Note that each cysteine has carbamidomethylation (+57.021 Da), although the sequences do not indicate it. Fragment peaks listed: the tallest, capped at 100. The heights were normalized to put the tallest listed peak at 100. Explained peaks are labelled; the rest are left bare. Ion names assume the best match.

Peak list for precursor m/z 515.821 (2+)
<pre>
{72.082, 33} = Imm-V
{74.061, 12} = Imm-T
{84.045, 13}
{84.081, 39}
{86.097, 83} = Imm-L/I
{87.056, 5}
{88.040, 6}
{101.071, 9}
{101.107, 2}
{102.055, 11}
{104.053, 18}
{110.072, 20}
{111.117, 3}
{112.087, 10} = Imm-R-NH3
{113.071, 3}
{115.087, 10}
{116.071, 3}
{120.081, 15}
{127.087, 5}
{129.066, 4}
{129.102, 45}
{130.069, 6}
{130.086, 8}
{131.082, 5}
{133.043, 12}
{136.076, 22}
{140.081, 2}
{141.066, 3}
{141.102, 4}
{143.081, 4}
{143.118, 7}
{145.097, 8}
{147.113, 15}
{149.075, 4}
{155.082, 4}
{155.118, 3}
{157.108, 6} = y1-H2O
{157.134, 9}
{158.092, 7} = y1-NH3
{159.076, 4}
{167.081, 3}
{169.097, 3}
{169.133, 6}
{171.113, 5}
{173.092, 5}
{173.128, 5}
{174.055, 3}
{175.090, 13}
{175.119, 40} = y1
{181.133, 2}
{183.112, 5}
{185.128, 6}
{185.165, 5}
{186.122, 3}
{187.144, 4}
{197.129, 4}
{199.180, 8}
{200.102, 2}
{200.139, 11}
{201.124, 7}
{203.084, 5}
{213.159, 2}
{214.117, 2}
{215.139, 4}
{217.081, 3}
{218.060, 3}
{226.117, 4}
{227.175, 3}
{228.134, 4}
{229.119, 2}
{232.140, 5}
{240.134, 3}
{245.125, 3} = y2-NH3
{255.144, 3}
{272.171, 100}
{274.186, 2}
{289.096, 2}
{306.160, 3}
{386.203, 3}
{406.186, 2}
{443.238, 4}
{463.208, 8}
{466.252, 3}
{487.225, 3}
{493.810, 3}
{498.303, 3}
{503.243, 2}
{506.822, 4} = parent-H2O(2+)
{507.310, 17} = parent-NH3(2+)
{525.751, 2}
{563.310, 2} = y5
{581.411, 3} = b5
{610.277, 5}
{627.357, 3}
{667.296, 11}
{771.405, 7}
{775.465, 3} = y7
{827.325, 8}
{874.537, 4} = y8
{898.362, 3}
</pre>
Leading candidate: RVLVISTSR (prob. 0.99)
PTMs: none; Calculated monoisotopic mass: 1029.6295 Da; Intensity explained: 26%; Bonds covered: 5 of 8; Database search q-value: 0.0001; Order not fixed by the main ion series: L3-V4, S6-S8

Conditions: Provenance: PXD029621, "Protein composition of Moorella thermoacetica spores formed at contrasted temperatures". Source organism: Moorella thermoacetica ATCC 39073. Recorded for this sample: strain: ATCC 39073; material: spores; treatment: sporulation at 55 °C; medium: meat liver agar; extract: total spore protein extract. The protease used was trypsin. Fragmentation by HCD; spectra measured on Exactive Plus.